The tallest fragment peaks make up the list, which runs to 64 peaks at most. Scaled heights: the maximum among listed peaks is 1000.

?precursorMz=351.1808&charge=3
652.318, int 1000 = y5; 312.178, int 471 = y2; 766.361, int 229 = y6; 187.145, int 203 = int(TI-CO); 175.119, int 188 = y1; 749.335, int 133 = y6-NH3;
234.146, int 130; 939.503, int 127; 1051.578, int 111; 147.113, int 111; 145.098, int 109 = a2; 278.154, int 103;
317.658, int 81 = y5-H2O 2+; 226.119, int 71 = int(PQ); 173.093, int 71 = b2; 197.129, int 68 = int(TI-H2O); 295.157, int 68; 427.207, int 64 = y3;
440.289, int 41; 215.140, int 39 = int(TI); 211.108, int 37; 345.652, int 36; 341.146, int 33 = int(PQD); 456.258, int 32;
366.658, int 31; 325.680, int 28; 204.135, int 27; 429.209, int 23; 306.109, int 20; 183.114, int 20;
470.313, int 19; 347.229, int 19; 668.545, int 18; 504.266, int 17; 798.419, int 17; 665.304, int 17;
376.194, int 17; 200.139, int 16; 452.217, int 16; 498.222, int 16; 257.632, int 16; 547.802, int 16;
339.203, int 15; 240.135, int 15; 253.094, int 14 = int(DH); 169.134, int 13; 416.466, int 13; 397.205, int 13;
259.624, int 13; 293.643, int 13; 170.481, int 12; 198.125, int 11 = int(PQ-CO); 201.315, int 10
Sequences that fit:
  ATINPQDHR - 99%
Modified residues: none | Calculated mass: 1050.5207 Da | Error: -0.1 ppm | Explained intensity: 69% | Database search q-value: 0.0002 | Species: Mus musculus | Stretches of unproven order: A1-T2, P5-Q6

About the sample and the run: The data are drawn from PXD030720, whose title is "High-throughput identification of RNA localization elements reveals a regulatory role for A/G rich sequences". Sampled organism(s): Mus musculus. Sample conditions: material: RNA pull-down eluate from differentiated neuronal cell lysate; extract: desthiobiotinylated RNA affinity purification. The enzyme used for digestion was trypsin. The experiment used Q Exactive HF as its mass spectrometer. Processing: isotope clusters collapsed and converted to charge 1; other peaks left as measured.